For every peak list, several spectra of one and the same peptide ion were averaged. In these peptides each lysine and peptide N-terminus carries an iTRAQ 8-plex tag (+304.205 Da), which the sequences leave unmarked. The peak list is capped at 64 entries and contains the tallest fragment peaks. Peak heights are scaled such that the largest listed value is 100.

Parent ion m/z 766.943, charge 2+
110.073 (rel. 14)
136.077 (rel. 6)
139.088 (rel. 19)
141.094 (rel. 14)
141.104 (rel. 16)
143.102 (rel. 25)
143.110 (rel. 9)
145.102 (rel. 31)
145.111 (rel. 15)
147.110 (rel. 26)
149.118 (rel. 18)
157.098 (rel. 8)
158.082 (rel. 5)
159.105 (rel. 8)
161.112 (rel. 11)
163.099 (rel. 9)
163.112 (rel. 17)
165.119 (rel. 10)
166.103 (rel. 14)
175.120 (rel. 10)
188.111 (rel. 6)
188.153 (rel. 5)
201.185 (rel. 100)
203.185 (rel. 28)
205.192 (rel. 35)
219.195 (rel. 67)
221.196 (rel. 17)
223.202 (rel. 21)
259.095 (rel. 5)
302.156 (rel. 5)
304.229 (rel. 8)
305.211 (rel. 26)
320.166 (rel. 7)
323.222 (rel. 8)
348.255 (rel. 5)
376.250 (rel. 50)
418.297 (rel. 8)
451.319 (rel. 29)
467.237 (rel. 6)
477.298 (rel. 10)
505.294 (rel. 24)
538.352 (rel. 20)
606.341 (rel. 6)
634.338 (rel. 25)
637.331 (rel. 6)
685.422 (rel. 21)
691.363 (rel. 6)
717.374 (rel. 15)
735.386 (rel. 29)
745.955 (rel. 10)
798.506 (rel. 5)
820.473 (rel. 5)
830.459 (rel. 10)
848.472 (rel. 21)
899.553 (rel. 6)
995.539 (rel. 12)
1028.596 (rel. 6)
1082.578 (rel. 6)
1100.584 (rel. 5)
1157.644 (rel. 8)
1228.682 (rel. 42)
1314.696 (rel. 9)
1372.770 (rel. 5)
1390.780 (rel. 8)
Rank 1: AEETIFSK
Conf.: 99%
Alternative assignments: none
Modified residues: only the fixed ones | Molecular formula: C55[13C]14H113N15[15N]2O21 | Backbone bonds with an ion: 7 of 7 | Source protein: Purine nucleoside phosphoramidase (hinT, P0ACE7) | Location: 2-9 | Order not shown by the fragments: none
Fragment assignments:
110.073 (rel. 14) [unassigned]
136.077 (rel. 6) [unassigned]
139.088 (rel. 19) [unassigned]
141.094 (rel. 14) [unassigned]
141.104 (rel. 16) [unassigned]
143.102 (rel. 25) [unassigned]
143.110 (rel. 9) [unassigned]
145.102 (rel. 31) [unassigned]
145.111 (rel. 15) [unassigned]
147.110 (rel. 26) [unassigned]
149.118 (rel. 18) [unassigned]
157.098 (rel. 8) [unassigned]
158.082 (rel. 5) [unassigned]
159.105 (rel. 8) [unassigned]
161.112 (rel. 11) [unassigned]
163.099 (rel. 9) [unassigned]
163.112 (rel. 17) [unassigned]
165.119 (rel. 10) [unassigned]
166.103 (rel. 14) [unassigned]
175.120 (rel. 10) [unassigned]
188.111 (rel. 6) [unassigned]
188.153 (rel. 5) [unassigned]
201.185 (rel. 100) [unassigned]
203.185 (rel. 28) [unassigned]
205.192 (rel. 35) [unassigned]
219.195 (rel. 67) [unassigned]
221.196 (rel. 17) [unassigned]
223.202 (rel. 21) [unassigned]
259.095 (rel. 5) [unassigned]
302.156 (rel. 5) [unassigned]
304.229 (rel. 8) [unassigned]
305.211 (rel. 26) [tag ion]
320.166 (rel. 7) [unassigned]
323.222 (rel. 8) [unassigned]
348.255 (rel. 5) [a1]
376.250 (rel. 50) [b1]
418.297 (rel. 8) [unassigned]
451.319 (rel. 29) [y1]
467.237 (rel. 6) [unassigned]
477.298 (rel. 10) [a2]
505.294 (rel. 24) [b2]
538.352 (rel. 20) [y2]
606.341 (rel. 6) [a3]
634.338 (rel. 25) [b3]
637.331 (rel. 6) [unassigned]
685.422 (rel. 21) [y3]
691.363 (rel. 6) [unassigned]
717.374 (rel. 15) [b4-H2O]
735.386 (rel. 29) [b4]
745.955 (rel. 10) [unassigned]
798.506 (rel. 5) [y4]
820.473 (rel. 5) [a5]
830.459 (rel. 10) [b5-H2O]
848.472 (rel. 21) [b5]
899.553 (rel. 6) [y5]
995.539 (rel. 12) [b6]
1028.596 (rel. 6) [y6]
1082.578 (rel. 6) [b7]
1100.584 (rel. 5) [unassigned]
1157.644 (rel. 8) [y7]
1228.682 (rel. 42) [unassigned]
1314.696 (rel. 9) [unassigned]
1372.770 (rel. 5) [unassigned]
1390.780 (rel. 8) [unassigned]

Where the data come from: In terms of species, the sample is from Escherichia coli. Fragment ions were generated by HCD.